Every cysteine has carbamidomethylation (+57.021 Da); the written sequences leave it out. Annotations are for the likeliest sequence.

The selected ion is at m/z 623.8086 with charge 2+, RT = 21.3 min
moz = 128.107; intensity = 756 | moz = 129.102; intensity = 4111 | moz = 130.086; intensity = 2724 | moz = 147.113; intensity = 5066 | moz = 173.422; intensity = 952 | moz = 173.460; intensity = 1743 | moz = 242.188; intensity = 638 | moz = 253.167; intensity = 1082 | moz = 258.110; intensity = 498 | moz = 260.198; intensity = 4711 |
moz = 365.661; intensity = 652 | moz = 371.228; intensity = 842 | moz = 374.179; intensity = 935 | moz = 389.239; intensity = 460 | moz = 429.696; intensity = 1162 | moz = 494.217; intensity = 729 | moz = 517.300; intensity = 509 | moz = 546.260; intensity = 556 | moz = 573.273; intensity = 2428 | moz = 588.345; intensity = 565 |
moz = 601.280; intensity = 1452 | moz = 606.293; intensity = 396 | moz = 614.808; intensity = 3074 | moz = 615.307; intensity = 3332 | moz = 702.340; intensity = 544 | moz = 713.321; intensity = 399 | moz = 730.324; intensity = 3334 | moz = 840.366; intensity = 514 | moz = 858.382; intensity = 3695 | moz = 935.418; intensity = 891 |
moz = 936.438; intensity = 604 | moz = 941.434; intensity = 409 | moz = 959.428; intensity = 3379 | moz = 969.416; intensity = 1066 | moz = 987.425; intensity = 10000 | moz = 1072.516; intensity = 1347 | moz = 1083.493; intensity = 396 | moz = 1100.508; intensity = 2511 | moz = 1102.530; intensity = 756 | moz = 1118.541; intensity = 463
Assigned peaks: y1 +K (147.113); y2 +L (260.198); y3 +E (389.239); y4 +Q (517.300); y7 +CEE (935.418); y8++ +R (546.260); b4 (601.280); b5 +E (730.324); b5++ (365.661); b6 +Q (858.382); b6++ (429.696); b7 +E (987.425); b7++ (494.217); b8 +L (1100.508); y1-H2O (129.102); y1-NH3 (130.086); y2-H2O (242.188); y3-H2O (371.228); b6-H2O (840.366); b7-H2O (969.416); b8-NH3 (1083.493); a1 (128.107); a7 (959.428); a8 (1072.516); precursor-H2O++ (614.808); internal EQ (258.110); precursor-H2O++ isotope (615.307)
Possible sequences: {"(ac)-LRCEEQELK": "85%"}
Chemical formula: C51H87N15O19S; Monoisotopic mass: 1245.6023 Da; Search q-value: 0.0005; Protein match: Fructose-1,6-bisphosphatase (glpX, D5RCD7); Organism: Fusobacterium nucleatum; Observed mass: 1245.603 Da; Order taken from the database: C3-E4

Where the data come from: The sample was taken from Fusobacterium nucleatum subsp. nucleatum ATCC 23726. The sample: strain: ATCC 23726. The enzyme used for digestion was trypsin. Run on Orbitrap Fusion, fragmented with HCD.